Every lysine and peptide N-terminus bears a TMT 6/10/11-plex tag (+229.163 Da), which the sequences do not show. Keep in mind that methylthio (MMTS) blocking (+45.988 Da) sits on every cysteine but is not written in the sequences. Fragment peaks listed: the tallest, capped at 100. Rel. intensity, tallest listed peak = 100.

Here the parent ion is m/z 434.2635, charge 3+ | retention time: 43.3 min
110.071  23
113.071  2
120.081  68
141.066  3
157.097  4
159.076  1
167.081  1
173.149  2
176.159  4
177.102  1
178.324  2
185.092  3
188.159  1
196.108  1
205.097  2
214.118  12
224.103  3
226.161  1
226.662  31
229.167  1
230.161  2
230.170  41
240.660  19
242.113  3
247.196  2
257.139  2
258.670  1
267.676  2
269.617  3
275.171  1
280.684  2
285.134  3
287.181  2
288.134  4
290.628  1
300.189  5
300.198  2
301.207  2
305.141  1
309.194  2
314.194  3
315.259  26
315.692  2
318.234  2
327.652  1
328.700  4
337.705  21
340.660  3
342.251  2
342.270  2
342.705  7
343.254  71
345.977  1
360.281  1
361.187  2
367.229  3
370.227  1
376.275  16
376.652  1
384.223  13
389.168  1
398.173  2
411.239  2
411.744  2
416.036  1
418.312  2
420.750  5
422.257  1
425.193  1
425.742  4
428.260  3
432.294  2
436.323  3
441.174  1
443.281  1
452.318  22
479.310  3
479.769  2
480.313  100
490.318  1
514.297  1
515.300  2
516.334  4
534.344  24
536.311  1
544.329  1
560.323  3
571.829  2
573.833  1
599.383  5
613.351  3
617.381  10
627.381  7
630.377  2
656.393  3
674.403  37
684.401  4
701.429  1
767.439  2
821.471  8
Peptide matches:
  IHFGT(-h2o)TGK | good, 90%
Modified residues: dehydration on T5; Chemical formula: C55[13C]8H99N13[15N]2O14; Theoretical neutral mass: 1299.7705 Da; Mass error: -1.4 ppm; Neutral mass: 1299.769 Da
Annotation: 110.07 = immonium H | 113.07 = GT(-h2o)-CO internal | 120.08 = immonium F | 141.07 = GT(-h2o) internal | 157.10 = T(-h2o)T-CO internal | 159.08 = TG internal | 167.08 = T(-h2o)T-H2O internal | 177.10 = FG-CO internal | 185.09 = T(-h2o)T internal | 205.10 = FG internal | 224.10 = GT(-h2o)T-H2O internal | 230.17 = whole tag | 240.66 = b2²⁺ | 242.11 = GT(-h2o)T internal | 257.14 = HF-CO internal | 258.67 = y3-H2O²⁺ | 267.68 = y3²⁺ | 285.13 = HF internal | 288.13 = FGT(-h2o) internal | 300.19 = y4-H2O²⁺ | 309.19 = y4²⁺ | 314.19 = b3²⁺ | 315.26 = a1 | 328.70 = y5-H2O²⁺ | 337.71 = y5²⁺ | 342.71 = b4²⁺ | 343.25 = b1 | 376.28 = y1 | 384.22 = b5²⁺ | 411.24 = y6²⁺ | 425.19 = HFGT(-h2o) internal | 425.74 = b6-H2O²⁺ | 428.26 = prec-H2O³⁺ | 452.32 = a2 | 479.77 = y7²⁺ | 480.31 = b2 | 516.33 = y3-H2O | 534.34 = y3 | 599.38 = a3 | 617.38 = y4 | 627.38 = b3 | 656.39 = y5-H2O | 674.40 = y5 | 684.40 = b4 | 767.44 = b5 | 821.47 = y6

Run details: Organism of origin: Mus musculus. The digestion used trypsin. Measurements were performed with Orbitrap Fusion Lumos as the instrument.